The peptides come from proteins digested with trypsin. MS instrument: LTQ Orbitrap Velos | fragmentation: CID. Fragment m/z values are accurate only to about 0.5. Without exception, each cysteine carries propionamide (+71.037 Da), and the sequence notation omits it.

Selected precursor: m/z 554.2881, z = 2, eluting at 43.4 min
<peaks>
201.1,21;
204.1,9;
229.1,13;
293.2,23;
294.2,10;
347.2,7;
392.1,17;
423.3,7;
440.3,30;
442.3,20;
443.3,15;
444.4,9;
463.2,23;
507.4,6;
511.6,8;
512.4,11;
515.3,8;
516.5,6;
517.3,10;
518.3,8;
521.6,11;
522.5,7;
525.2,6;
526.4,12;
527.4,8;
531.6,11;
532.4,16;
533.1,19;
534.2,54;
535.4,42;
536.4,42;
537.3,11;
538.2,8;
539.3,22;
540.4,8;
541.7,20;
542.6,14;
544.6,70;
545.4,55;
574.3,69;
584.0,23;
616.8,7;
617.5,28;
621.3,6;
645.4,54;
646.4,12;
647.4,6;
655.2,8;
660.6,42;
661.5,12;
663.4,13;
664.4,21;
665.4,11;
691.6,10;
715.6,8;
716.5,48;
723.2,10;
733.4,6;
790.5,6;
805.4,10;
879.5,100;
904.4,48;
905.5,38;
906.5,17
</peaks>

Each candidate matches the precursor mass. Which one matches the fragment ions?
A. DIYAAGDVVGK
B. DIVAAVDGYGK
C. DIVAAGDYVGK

A, which is DIYAAGDVVGK.

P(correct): 0.99
Labelled peaks: a(2)+ (201.1); y(2)+ (204.1); b(2)+ (229.1); b(3)+ (392.1); y(9)++ (440.3); b(4)+ (463.2); y(5)+ (517.3); b(5)+ (534.2); precursor-H2O++ (545.4); y(6)+ (574.3); y(7)+ (645.4); y(7)+ iso1 (646.4); y(8)+ (716.5); b(8)+ (805.4); y(9)+ (879.5); b(9)+ (904.4)